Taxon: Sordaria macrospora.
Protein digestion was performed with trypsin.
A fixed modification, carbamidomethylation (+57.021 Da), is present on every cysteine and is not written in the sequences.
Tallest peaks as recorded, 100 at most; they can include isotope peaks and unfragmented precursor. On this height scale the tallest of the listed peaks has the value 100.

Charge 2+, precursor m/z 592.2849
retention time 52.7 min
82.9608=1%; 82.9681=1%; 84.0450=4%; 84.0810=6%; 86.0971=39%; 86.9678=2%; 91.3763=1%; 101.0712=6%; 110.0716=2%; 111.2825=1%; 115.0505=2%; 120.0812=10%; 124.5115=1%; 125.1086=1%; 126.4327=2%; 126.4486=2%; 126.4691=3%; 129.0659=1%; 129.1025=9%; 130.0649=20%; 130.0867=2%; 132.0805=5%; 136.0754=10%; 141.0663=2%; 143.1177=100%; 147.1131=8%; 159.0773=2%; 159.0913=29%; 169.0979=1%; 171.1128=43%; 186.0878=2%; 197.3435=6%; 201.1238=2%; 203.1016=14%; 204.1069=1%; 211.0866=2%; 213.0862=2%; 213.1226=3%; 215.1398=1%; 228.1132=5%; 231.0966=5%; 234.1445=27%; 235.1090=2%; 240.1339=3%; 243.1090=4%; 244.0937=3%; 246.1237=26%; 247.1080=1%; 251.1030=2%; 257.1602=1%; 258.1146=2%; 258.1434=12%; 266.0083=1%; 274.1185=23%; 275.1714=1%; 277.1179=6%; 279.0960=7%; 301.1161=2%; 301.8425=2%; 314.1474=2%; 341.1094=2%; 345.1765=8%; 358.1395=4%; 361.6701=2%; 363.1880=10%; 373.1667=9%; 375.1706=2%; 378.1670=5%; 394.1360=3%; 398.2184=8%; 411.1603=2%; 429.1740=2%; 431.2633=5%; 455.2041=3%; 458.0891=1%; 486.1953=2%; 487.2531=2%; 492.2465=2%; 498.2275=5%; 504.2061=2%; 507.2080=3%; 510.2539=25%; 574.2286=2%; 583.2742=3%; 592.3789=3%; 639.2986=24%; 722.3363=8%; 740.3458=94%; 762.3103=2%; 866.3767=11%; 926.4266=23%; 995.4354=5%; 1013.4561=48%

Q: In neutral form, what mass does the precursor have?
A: First m/z − 1.00728, then × 2: 1182.555 Da.

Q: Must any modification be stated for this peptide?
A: The answer is no.

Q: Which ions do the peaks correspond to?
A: 147.1131 (y1 +K); 234.1445 (y2 +S); 363.1880 (y3 +E); 510.2539 (y4 +F); 639.2986 (y5 +E); 740.3458 (y6 +T); 926.4266 (y7 +W); 1013.4561 (y8 +S); 171.1128 (b2 +GL); 258.1434 (b3 +S); 129.1025 (y1-H2O); 130.0867 (y1-NH3); 345.1765 (y3-H2O); 492.2465 (y4-H2O); 722.3363 (y6-H2O); 361.6701 (y6-H2O^2); 455.2041 (y7-NH3^2); 498.2275 (y8-H2O^2); 240.1339 (b3-H2O); 143.1177 (a2); 583.2742 (prec-H2O^2); 201.1238 (int(LS)); 203.1016 (int(TE-CO)); 213.0862 (int(TE-H2O)); 231.0966 (int(TE)); 246.1237 (int(SW-CO)); 274.1185 (int(SW)); 277.1179 (int(EF)); 378.1670 (int(TEF)); 504.2061 (int(SWTE)); 507.2080 (int(TEFE)); 84.0450 (Imm-E-H2O); 84.0810 (Imm-K-NH3); 86.0971 (Imm-L/I); 120.0812 (Imm-F); 159.0913 (Imm-W); 204.1069 (int(TE-CO) isotope)

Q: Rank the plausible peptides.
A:
1. GLSWTEFESK [0.99]

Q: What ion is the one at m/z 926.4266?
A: Assignment for m/z 926.4266: y7, i.e. the last 7 residues (WTEFESK), charge 1+.

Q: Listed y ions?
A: y1, y2, y3, y4, y5, y6, y7 and y8.

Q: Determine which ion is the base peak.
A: The signal at m/z 143.1177 is annotated a2: the first 2 residues (GL), charge 1+, minus CO.